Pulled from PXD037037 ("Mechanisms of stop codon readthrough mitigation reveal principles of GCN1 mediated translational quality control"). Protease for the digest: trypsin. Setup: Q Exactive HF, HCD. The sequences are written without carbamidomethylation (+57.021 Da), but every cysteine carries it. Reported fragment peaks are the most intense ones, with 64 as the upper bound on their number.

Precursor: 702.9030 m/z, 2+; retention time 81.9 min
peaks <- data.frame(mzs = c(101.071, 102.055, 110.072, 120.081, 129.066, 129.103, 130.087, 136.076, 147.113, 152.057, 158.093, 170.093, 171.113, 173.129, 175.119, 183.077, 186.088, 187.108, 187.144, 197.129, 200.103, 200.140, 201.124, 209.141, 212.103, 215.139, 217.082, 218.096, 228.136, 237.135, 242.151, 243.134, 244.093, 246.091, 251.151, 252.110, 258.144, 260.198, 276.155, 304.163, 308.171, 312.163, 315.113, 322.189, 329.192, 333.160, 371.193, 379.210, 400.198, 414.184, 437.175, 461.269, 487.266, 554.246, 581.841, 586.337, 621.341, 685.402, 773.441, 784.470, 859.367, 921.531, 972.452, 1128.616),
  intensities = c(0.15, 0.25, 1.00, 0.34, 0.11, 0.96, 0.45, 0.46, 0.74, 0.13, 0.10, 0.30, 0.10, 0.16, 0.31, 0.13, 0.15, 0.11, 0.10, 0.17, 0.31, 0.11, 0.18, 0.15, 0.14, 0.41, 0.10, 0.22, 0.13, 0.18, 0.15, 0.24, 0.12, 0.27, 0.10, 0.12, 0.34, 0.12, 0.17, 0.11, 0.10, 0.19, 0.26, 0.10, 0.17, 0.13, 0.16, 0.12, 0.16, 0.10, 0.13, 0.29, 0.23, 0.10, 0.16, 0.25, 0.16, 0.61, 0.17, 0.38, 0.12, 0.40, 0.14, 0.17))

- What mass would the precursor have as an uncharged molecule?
  1403.791 Da, i.e. (m/z − 1.00728) × 2.

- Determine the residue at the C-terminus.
  Arginine (R).

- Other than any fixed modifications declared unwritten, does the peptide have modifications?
  No reportable modification.

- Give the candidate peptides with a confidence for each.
  1. LEAGIHVVVGTPGR, 0.99

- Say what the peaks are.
  110.072 is immonium H; 685.402 is y7; 215.139 is a2; 921.531 is y9; 784.470 is y8; 258.144 is VGT internal; 175.119 is y1; 461.269 is y9++; 586.337 is y6; 102.055 is immonium E; 243.134 is b2; 487.266 is y5; 312.163 is y3-NH3; 329.192 is y3; 371.193 is b4; 621.341 is b6; 581.841 is y12++; 242.151 is AGI internal; 379.210 is AGIH internal; 308.171 is GIH internal; 158.093 is y1-NH3

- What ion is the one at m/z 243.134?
  For m/z 243.134, the assignment is b2: the first 2 residues (LE), charge 1+.